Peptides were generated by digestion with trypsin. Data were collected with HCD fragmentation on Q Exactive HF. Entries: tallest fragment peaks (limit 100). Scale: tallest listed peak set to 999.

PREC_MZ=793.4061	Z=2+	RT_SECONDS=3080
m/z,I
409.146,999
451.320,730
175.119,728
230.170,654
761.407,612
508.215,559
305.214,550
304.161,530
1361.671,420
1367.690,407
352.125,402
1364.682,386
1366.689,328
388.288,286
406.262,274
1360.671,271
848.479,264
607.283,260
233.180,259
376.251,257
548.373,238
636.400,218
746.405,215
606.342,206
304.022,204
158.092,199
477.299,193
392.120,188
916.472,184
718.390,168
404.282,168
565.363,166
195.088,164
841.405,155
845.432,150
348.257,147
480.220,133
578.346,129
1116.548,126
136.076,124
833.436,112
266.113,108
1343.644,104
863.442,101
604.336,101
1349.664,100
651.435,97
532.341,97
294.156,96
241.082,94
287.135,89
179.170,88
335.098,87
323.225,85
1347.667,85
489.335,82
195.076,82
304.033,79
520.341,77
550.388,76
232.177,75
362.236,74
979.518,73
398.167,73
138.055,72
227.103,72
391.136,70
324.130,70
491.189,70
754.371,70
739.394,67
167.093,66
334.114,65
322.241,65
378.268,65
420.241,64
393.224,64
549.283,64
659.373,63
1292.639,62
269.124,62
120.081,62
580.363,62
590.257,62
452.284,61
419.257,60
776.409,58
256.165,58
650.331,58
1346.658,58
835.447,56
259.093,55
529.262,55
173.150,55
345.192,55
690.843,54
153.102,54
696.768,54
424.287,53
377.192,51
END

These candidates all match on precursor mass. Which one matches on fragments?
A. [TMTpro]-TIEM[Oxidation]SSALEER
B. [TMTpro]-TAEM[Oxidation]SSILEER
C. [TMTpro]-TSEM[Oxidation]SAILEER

B, which is [TMTpro]-TAEM[Oxidation]SSILEER. Looking at matched b and y ions, we get 3 for A, 8 for B and 4 for C.

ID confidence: 99%
Fragment matches:
175.12,y1
761.41,prec-CH4SO^2
305.21,cleaved tag
304.16,y2
406.26,b1
746.41,y6
606.34,b3
158.09,y1-NH3
477.30,b2
916.47,y8-CH4SO
578.35,a3
1116.55,y10-CH4SO
833.44,y7
863.44,b6-CH4SO
287.14,y2-NH3
378.27,a1
659.37,y5
776.41,b5-CH4SO
529.26,y4-NH3